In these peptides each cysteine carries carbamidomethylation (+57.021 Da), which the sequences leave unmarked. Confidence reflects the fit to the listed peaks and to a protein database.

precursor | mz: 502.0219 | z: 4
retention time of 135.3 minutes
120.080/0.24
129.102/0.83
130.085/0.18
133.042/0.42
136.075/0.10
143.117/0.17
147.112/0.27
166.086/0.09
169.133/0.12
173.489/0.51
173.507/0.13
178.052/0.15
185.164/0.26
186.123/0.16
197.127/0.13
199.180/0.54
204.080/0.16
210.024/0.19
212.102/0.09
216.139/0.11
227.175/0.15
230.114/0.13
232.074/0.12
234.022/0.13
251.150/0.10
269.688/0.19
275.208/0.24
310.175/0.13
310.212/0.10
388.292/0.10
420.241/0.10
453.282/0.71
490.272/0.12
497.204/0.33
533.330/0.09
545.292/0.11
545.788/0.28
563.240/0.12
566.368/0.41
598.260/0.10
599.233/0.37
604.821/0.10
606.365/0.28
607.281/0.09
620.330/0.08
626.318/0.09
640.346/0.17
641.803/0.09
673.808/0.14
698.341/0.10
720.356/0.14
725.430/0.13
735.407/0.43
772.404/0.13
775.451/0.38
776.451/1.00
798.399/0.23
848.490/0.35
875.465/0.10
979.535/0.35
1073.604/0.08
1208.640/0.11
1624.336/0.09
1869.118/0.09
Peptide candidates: {"AGKPVICATQMLESMIKK": 0.99}
Formula: C86H153N23O25S3
Mass error: +0.7 ppm
Protein match: Pyruvate kinase PKM (Pkm, P52480)
Protein positions: 320-337
Taxon: Mus musculus
Neutral mass: 2004.058 Da
Stretches of unproven order: A1-V5, T9-Q10, S14-M15
Peak labels: 120.080 -> b3-H2O^2; 129.102 -> y1-H2O; 130.085 -> y1-NH3; 133.042 -> imm(C(cam)); 147.112 -> y1; 275.208 -> y2; 310.212 -> int. PVI; 388.292 -> y3; 453.282 -> b5; 490.272 -> y8^2; 545.292 -> y9-H2O^2; 545.788 -> y9-NH3^2; 566.368 -> b6; 604.821 -> y10^2; 606.365 -> y5; 620.330 -> b17^3; 640.346 -> y11^2; 720.356 -> y12^2; 735.407 -> y6; 848.490 -> y7; 979.535 -> y8; 1208.640 -> y10

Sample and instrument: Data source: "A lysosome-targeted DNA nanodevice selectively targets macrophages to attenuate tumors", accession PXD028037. Taxonomy: Mus musculus. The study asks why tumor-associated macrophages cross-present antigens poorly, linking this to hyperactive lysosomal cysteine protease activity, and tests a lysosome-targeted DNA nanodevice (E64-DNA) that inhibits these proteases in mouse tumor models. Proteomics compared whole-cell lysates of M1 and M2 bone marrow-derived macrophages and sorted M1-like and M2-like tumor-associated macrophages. Digestion enzyme: trypsin. Run on Orbitrap Fusion Lumos, fragmented with HCD.